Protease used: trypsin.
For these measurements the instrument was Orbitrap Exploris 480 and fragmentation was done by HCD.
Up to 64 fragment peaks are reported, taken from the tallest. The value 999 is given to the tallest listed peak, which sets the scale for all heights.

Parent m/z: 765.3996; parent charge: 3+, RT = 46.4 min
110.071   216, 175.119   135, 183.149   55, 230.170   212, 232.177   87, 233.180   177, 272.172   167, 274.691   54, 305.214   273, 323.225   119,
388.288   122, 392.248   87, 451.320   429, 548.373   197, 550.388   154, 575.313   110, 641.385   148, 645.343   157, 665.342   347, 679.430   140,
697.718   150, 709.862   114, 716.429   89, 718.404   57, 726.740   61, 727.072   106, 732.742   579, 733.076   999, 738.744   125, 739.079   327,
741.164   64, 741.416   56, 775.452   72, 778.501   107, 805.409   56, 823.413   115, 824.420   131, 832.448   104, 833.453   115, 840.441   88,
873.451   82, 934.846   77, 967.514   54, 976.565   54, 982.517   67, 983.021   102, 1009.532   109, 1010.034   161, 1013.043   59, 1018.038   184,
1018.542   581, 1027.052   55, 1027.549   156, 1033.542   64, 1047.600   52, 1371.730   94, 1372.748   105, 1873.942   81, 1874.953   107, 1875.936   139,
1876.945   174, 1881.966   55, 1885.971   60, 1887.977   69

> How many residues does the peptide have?
It contains 16 residues.

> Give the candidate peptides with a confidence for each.
[+304.2071]-STGDGTLGRAS[+79.9663]EVEVK[+304.2071] (0.99)

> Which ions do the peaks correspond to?
intact tag	305.21
b(1)	392.25
y(1)	451.32
y(2)	550.39
b(9)++	575.31
b(11)-H3PO4++	645.34
b(4)	665.34
y(3)	679.43
b(12)-H3PO4++	709.86
prec-H3PO4+++	732.74
prec-H3PO4+++ isotope	733.08
y(4)	778.50
b(6)-H2O	805.41
b(6)	823.41
b(15)-H3PO4++	873.45
y(6)-H3PO4	976.57
y(7)-H3PO4	1047.60

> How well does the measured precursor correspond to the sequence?
Compared with the calculated m/z (765.4010), the error amounts to -1.8 ppm.

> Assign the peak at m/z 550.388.
m/z 550.388 = y(2); the last 2 residues (VK), charge 1+.